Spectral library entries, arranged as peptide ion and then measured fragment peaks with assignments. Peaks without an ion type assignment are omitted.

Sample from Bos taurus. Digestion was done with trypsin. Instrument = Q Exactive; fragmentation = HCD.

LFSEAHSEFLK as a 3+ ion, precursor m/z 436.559
147.1127 63 y1
189.0869 25 internal-SE-28
209.1051 9 internal-AH
217.0822 26 internal-SE
233.1649 100 a2
260.1983 25 y2
261.1608 22 b2
346.1407 11 internal-FSE-18
364.1503 12 internal-FSE
371.7007 8 y6-18^2
380.7024 32 y6^2
407.2672 14 y3
416.2214 36 y7^2
425.1761 16 internal-SEAH
471.7382 18 y8-18^2
480.7433 12 y8^2
515.2483 8 y9-18^2
524.2581 86 y9^2
536.3054 12 y4
588.7911 20 y10-18^2
589.2802 11 y10-17^2
597.7957 51 y10^2
623.3394 60 y5
760.3986 30 y6
831.4268 44 y7
960.4738 9 y8
Posterior probability: 0.99

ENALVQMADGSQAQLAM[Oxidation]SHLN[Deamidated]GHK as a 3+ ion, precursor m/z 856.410
147.1123 36 y1
226.0817 28 b2-18
244.0918 35 b2
297.1193 58 b3-18
315.1284 100 b3
341.1926 44 y3
410.2036 68 b4-18
428.2128 43 b4
456.2197 36 y4
527.2820 27 b5
798.3819 39 y15^2
891.4141 51 y17^2
956.9316 50 y18^2
1011.4672 23 y9
1011.9526 26 y19-18^2
1020.9710 35 y19^2
1070.4918 52 y20^2
Posterior probability: 0.90